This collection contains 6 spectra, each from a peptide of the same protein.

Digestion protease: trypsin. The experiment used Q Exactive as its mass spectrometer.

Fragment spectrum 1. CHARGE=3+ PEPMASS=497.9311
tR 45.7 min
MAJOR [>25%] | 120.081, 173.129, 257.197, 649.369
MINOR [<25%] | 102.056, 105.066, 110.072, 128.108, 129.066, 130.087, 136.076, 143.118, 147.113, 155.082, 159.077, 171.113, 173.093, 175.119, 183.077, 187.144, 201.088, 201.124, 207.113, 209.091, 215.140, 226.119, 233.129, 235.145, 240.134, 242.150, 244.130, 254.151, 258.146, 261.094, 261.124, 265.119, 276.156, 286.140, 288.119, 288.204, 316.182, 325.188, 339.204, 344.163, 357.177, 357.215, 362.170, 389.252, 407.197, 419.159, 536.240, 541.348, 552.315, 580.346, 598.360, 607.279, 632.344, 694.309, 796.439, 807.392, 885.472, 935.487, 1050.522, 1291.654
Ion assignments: 102.056 -> immonium E, 129.066 -> internal AG, 130.087 -> y1-NH3+, 143.118 -> internal GI-CO, 147.113 -> y1+, 159.077 -> internal SA, 171.113 -> internal GI, 173.129 -> a2+, 201.124 -> b2+, 242.150 -> internal IAG, 244.130 -> internal DK, 254.151 -> b3-H2O+, 258.146 -> y2-H2O+, 276.156 -> y2+, 286.140 -> internal GID, 288.119 -> internal SAE, 357.177 -> internal AGID, 357.215 -> internal IDK, 407.197 -> y3+, 419.159 -> internal SAEM, 536.240 -> y4+, 607.279 -> y5+, 694.309 -> y6+, 807.392 -> y7+, 935.487 -> y8+, 1050.522 -> y9+, 1291.654 -> y12+
Match: SIAGIDKLSAEMEK
Confidence in the match: 99%
Probably co-isolated: EAFPYTIR [z=2] - 175.119 -> y1+, 201.088 -> b2+, 288.204 -> y2+, 389.252 -> y3+, 552.315 -> y4+, 649.369 -> y5+, 796.439 -> y6+

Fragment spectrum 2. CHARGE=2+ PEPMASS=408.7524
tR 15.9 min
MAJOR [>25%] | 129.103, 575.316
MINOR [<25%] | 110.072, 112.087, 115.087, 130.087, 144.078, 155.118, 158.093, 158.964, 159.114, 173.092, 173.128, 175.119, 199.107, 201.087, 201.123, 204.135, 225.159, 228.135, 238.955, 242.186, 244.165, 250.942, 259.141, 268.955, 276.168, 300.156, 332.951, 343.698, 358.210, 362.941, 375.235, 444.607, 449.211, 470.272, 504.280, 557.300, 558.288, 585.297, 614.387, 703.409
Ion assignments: 112.087 -> immonium R-NH3, 158.093 -> y1-NH3+, 173.092 -> internal AE-CO, 173.128 -> internal VT-CO, 175.119 -> y1+, 201.087 -> internal AE, 201.123 -> internal VT, 225.159 -> b2-NH3+, 242.186 -> b2+, 259.141 -> y2-NH3+, 276.168 -> y2+, 300.156 -> internal AEV, 343.698 -> y6-NH3++, 358.210 -> y3-NH3+, 375.235 -> y3+, 504.280 -> y4+, 557.300 -> y5-H2O+, 558.288 -> y5-NH3+, 575.316 -> y5+, 703.409 -> y6+
Match: LKAEVTR
Confidence in the match: 99%

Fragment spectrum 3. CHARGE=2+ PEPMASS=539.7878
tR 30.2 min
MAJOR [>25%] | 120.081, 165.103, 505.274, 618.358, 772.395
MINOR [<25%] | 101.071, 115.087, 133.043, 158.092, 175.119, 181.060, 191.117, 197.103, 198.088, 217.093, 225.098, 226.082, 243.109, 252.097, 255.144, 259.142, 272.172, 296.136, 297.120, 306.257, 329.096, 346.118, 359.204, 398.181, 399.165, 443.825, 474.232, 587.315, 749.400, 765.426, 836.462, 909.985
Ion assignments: 101.071 -> a1+, 120.081 -> immonium F, 158.092 -> y1-NH3+, 175.119 -> y1+, 225.098 -> b2-H2O+, 226.082 -> b2-NH3+, 243.109 -> b2+, 259.142 -> y2-NH3+, 296.136 -> b3-H2O+, 297.120 -> b3-NH3+, 505.274 -> y4+, 618.358 -> y5+, 765.426 -> y6+, 836.462 -> y7+
Match: QNAFITQTR
Confidence in the match: 99%

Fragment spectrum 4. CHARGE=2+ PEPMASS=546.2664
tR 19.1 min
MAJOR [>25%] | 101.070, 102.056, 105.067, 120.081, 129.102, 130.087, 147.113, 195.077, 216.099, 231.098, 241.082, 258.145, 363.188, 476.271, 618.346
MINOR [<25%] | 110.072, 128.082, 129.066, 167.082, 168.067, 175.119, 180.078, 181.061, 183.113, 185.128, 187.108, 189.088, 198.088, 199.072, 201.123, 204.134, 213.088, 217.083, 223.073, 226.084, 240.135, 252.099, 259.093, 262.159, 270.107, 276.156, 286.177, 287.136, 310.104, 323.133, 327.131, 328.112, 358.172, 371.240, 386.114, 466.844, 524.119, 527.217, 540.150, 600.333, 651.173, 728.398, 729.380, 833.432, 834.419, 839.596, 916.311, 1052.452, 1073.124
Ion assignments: 101.070 -> immonium Q, 102.056 -> a1+, 129.102 -> y1-H2O+, 130.087 -> y1-NH3+, 147.113 -> y1+, 183.113 -> internal LS-H2O, 185.128 -> internal AL, 189.088 -> internal ES-CO, 198.088 -> internal SQ-H2O, 199.072 -> internal ES-H2O, 201.123 -> internal LS, 216.099 -> internal SQ, 217.083 -> internal ES, 231.098 -> a2+, 241.082 -> b2-H2O+, 258.145 -> y2-H2O+, 259.093 -> b2+, 276.156 -> y2+, 287.136 -> internal SQA, 328.112 -> b3-H2O+, 358.172 -> internal SQAA, 363.188 -> y3+, 476.271 -> y4+, 600.333 -> y6-H2O+, 618.346 -> y6+, 728.398 -> y7-H2O+, 729.380 -> y7-NH3+, 833.432 -> y8+
Match: EESQAALSEK
Confidence in the match: 99%

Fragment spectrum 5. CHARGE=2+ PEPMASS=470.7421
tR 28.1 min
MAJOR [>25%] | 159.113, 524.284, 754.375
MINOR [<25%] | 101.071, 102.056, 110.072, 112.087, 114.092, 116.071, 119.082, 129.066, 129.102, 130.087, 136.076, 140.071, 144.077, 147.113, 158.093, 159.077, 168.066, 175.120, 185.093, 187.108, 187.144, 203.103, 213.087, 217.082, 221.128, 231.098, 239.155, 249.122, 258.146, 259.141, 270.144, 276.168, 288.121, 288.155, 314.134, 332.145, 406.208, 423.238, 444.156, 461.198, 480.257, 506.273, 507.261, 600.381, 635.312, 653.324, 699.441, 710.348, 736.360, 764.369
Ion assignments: 102.056 -> immonium E, 112.087 -> immonium R-NH3, 158.093 -> y1-NH3+, 159.113 -> a2+, 175.120 -> y1+, 187.108 -> b2+, 203.103 -> internal TE-CO, 213.087 -> internal TE-H2O, 221.128 -> internal TF-CO, 231.098 -> internal TE, 249.122 -> internal TF, 259.141 -> y2-NH3+, 270.144 -> b3-H2O+, 276.168 -> y2+, 288.155 -> b3+, 314.134 -> internal TET-H2O, 332.145 -> internal TET, 406.208 -> y3-NH3+, 423.238 -> y3+, 506.273 -> y4-H2O+, 507.261 -> y4-NH3+, 524.284 -> y4+, 635.312 -> y5-H2O+, 653.324 -> y5+, 736.360 -> y6-H2O+, 754.375 -> y6+
Match: SVTETFTR
Confidence in the match: 99%

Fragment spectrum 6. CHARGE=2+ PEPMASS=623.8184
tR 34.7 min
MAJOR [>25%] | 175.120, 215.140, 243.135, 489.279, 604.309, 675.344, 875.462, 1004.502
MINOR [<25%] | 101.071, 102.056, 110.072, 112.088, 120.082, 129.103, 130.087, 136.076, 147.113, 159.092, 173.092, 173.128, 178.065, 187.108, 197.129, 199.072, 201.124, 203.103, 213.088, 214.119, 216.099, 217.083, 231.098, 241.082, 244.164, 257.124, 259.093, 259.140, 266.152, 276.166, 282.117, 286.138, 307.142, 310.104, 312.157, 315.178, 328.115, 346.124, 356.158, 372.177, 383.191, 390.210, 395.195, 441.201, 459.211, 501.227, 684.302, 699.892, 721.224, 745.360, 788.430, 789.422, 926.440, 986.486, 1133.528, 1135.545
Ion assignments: 102.056 -> immonium E, 112.088 -> immonium R-NH3, 173.128 -> internal SI-CO, 175.120 -> y1+, 199.072 -> internal ES-H2O, 201.124 -> internal SI, 214.119 -> internal VN, 215.140 -> a2+, 216.099 -> internal NT, 217.083 -> internal ES, 231.098 -> internal EE-CO, 241.082 -> internal EE-H2O, 243.135 -> b2+, 259.093 -> internal EE, 259.140 -> y2-NH3+, 276.166 -> y2+, 286.138 -> internal ADV, 328.115 -> internal EES-H2O, 346.124 -> internal EES, 372.177 -> b3+, 390.210 -> y3+, 441.201 -> b4-H2O+, 459.211 -> b4+, 489.279 -> y4+, 604.309 -> y5+, 675.344 -> y6+, 788.430 -> y7+, 875.462 -> y8+, 986.486 -> y9-H2O+, 1004.502 -> y9+
Match: IEESIADVNTR
Confidence in the match: 99%

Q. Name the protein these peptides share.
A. Uncharacterized protein (HMPREF9195_00429, A0AA87NTM1, Treponema medium).

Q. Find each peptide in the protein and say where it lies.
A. SIAGIDKLSAEMEK (384-397), EESQAALSEK (451-460), SVTETFTR (711-718), QNAFITQTR (785-793), LKAEVTR (812-818), IEESIADVNTR (898-908).

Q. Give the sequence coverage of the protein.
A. 5%, that is 59 of 1081 residues.